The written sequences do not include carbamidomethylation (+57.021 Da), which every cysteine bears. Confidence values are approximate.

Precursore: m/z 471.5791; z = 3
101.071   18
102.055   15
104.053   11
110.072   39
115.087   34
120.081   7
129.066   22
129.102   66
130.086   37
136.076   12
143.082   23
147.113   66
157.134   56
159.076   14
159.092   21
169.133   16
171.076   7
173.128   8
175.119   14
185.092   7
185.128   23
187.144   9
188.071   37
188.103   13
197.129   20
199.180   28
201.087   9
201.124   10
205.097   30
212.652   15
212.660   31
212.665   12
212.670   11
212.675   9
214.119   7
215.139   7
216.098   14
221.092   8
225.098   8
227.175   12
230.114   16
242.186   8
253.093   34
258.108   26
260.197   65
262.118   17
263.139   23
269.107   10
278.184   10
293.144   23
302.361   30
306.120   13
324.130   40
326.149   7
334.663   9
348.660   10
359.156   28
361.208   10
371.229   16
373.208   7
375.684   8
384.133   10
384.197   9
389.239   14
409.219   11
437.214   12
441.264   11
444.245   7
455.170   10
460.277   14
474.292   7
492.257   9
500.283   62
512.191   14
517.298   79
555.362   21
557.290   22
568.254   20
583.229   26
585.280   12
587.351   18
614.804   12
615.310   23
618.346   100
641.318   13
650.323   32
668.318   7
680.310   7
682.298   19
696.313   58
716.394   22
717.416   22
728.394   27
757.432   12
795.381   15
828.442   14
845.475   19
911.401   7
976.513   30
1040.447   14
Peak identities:
101.071  immonium Q
102.055  immonium E
104.053  immonium M
110.072  immonium H
129.102  y1-H2O
130.086  y1-NH3
147.113  y1
157.134  a2
185.128  b2
230.114  internal TGA
242.186  y2-H2O
258.108  internal GAE
260.197  y2
324.130  internal ADH
348.660  b6 2+
359.156  internal TGAE
371.229  y3-H2O
384.133  internal DHM
389.239  y3
409.219  a4
437.214  b4
455.170  internal ADHM
460.277  y4
512.191  internal DHMQ
517.298  y5
557.290  y10 2+
568.254  b5
614.804  y11 2+
618.346  y6
641.318  y12-H2O 2+
650.323  y12 2+
668.318  a6
696.313  b6
717.416  y7
795.381  b7
828.442  y8-NH3
845.475  y8
976.513  y9
Candidate sequences: {"LADHMQVTGAEIK": "99%"}
Modified residues: none
Monoisotopic mass: 1411.7129 Da
Precursor mass error: +1.8 ppm
Matched intensity: 52%
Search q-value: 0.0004
Protein: Hsp20 family protein (JBJ86_10465, A0AAN5PHZ3)
Species: Legionella pneumophila
Order taken from the database: none

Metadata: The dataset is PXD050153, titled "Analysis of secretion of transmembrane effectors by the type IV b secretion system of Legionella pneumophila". The biological source of the sample is Legionella pneumophila. For digestion, trypsin was used. MS2 spectra: HCD, acquired on Q Exactive.